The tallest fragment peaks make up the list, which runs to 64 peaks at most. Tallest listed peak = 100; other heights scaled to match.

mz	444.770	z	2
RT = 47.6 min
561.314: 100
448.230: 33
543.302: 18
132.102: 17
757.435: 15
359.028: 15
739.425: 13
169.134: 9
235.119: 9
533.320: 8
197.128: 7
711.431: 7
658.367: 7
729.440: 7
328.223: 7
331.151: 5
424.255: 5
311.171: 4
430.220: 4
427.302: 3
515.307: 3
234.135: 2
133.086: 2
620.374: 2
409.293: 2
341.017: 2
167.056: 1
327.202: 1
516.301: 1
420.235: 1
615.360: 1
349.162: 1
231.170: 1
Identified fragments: 132.102 y1; 169.134 internal PV-CO; 197.128 internal PV; 231.170 y2; 235.119 b2; 311.171 internal PNV; 327.202 internal NVL; 328.223 y3; 331.151 b3-H2O; 349.162 b3; 420.235 a4; 424.255 internal PNVL; 430.220 b4-H2O; 448.230 b4; 533.320 a5; 543.302 b5-H2O; 561.314 b5; 620.374 internal PNVLPV; 658.367 b6; 729.440 a7; 739.425 b7-H2O; 757.435 b7
Candidate: HPNVLPVL (prob. 0.99)
Monoisotopic mass: 887.5229 Da | Bond coverage: 6 of 7

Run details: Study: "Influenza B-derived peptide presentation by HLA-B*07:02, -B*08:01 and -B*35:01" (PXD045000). The sample was sourced from Homo sapiens. Sample conditions: strain: C1R.B*07:02; material: B-lymphoblastoid cells; genotype: transfected with HLA-B*07:02; treatment: uninfected; extract: HLA class I peptides immunopurified with W6/32 antibody; fraction: pool 3. No protease was used to prepare these peptides. The mass spectrometer used for acquisition was Q Exactive.